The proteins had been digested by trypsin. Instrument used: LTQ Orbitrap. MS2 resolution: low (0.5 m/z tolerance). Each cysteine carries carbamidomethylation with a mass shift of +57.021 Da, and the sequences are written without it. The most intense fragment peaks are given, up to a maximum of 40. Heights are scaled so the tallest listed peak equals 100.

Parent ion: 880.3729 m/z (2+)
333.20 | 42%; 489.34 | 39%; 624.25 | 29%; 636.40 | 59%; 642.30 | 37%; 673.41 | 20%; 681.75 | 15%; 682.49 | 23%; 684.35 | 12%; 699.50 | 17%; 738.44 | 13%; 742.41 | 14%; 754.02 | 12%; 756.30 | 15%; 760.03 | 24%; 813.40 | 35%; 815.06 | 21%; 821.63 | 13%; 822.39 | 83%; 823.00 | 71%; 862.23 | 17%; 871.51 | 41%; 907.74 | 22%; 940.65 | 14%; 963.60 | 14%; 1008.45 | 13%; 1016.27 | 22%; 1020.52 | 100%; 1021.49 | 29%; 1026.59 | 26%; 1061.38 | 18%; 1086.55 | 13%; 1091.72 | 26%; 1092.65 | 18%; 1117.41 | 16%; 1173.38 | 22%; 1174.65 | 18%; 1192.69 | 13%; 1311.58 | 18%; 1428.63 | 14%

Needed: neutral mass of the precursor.
1758.731 Da, found by subtracting 1.00728 from the m/z and multiplying the difference by 2.

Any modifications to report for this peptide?
Yes. On the peptide: phosphorylation on S2.

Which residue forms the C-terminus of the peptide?
Arginine, i.e. R.

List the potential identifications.
#1 GS[+79.9663]GDGGGTAGGGGGVFGVTGR 85%
#2 GSGDGGGT[+79.9663]AGGGGGVFGVTGR 10%

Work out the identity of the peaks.
333.20 (y3), 489.34 (y5), 636.40 (y6), 642.30 (b9-H3PO4), 673.41 (y17-H2O^2+), 682.49 (y17^2+), 756.30 (b11-H3PO4), 813.40 (b12-H3PO4), 871.51 (p-H2O^2+), 963.60 (y11), 1020.52 (y12), 1021.49 (y12 iso1), 1026.59 (b15-H3PO4), 1091.72 (y13), 1092.65 (y13 iso1), 1174.65 (y14-H2O), 1192.69 (y14)

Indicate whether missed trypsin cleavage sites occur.
It has none.

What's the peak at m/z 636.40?
At m/z 636.40 the ion is y6, which denotes the last 6 residues (FGVTGR), charge 1+.